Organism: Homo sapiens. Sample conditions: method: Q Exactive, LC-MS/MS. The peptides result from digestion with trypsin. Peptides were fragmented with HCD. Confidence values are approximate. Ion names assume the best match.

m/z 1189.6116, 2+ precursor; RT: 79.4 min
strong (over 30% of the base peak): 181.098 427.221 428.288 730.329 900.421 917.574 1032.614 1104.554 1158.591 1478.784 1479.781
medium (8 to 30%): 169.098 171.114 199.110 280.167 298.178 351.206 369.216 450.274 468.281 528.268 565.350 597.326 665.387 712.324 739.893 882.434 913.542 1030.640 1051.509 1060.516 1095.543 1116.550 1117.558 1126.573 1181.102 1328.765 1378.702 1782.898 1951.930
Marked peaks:
428.288,y4
565.350,y5
917.574,y8
1032.614,y9
1478.784,y13
739.893,y13(2+)
1104.554,y20(2+)
171.114,b2
369.216,b4
468.281,b5
597.326,b6
900.421,b9
1116.550,b21(2+)
1095.543,y20-18(2+)
351.206,b4-18
450.274,b5-18
882.434,b9-18
1051.509,b20-17(2+)
1181.102,parent-17(2+)
169.098,internal AP
181.098,internal PT-18
199.110,internal PT
280.167,internal PTV-18
298.178,internal PTV
427.221,internal PTVE
528.268,internal PTVET
1479.781,y13+i
Best match: VAPTVETSDPYADDPVRHPALK - 0.90
Mods: none
Elemental formula: C105H164N28O35
Theoretical neutral mass: 2377.1914 Da
Bond coverage: 10 of 21
Source protein: Sulfite oxidase, mitochondrial (SUOX, P51687)
Position in protein: 166-187
Organism: Homo sapiens
Order taken from the database: V1-A2, P3-T4, T7-D9, P10-D13, P15-R17, P19-L21